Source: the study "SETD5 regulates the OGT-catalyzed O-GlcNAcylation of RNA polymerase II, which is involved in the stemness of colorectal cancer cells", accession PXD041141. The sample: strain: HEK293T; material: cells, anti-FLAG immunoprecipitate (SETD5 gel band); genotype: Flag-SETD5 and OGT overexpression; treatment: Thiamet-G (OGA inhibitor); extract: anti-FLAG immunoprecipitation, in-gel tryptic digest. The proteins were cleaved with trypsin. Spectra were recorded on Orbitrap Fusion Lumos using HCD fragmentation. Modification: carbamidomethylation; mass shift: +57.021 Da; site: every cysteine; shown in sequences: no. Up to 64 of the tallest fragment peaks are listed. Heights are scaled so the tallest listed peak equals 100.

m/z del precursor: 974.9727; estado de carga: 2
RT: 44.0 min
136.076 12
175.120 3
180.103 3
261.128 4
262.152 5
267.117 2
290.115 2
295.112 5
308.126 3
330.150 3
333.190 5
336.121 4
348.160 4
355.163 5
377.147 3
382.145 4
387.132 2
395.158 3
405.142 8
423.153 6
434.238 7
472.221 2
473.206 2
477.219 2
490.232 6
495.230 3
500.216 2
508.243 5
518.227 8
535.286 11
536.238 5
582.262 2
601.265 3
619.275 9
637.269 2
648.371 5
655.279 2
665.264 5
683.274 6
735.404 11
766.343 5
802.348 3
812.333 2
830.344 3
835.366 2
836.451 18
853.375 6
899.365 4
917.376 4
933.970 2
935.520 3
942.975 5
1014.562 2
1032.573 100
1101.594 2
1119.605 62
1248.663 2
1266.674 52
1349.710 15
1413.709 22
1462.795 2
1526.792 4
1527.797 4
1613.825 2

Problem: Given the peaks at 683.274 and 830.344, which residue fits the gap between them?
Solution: The two peaks differ by 147.070; this matches phenylalanine (F), residue mass 147.068.

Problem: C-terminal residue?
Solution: Arginine, i.e. R.

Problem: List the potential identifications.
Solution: N[+0.9840]GYSLM[+15.9949]FSPVTSLTTASR
P(correct): 0.99

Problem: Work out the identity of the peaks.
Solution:
1032.573 → y10
1119.605 → y11
1266.674 → y12
1413.709 → y13
836.451 → y8
1349.710 → y13-64
136.076 → immonium Y
535.286 → y5
735.404 → y7
619.275 → b6-64
405.142 → b4-18
518.227 → b5-18
434.238 → y4
423.153 → b4
683.274 → b6
853.375 → b8-64
766.343 → b7-64
333.190 → y3
942.975 → prec-64^2
536.238 → b5
262.152 → y2
295.112 → internal M[+15.9949]F
665.264 → b6-18
508.243 → a5
648.371 → y6
348.160 → internal SLM[+15.9949]
917.376 → b8
899.365 → b8-18
261.128 → internal LM[+15.9949]
382.145 → internal M[+15.9949]FS
1527.797 → y14 M+1
1526.792 → y14
336.121 → b3
330.150 → internal SLM[+15.9949]-18
830.344 → b7
308.126 → a3
935.520 → y9
175.120 → y1
495.230 → internal SLM[+15.9949]F
395.158 → a4
802.348 → a7
1248.663 → y12-18
655.279 → a6
1462.795 → y14-64
1014.562 → y10-18
812.333 → b7-18
1101.594 → y11-18
267.117 → internal M[+15.9949]F-28
1613.825 → y15

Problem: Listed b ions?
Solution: b3, b4, b5, b6, b7 and b8.

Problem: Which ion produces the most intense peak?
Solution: m/z 1032.573 represents y10, namely the last 10 residues (PVTSLTTASR), charge 1+.

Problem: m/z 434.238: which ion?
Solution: The ion at m/z 434.238 is y4, corresponding to the last 4 residues (TASR), charge 1+.

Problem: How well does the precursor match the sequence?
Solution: The expected m/z is 974.9697, making the error +3.1 ppm.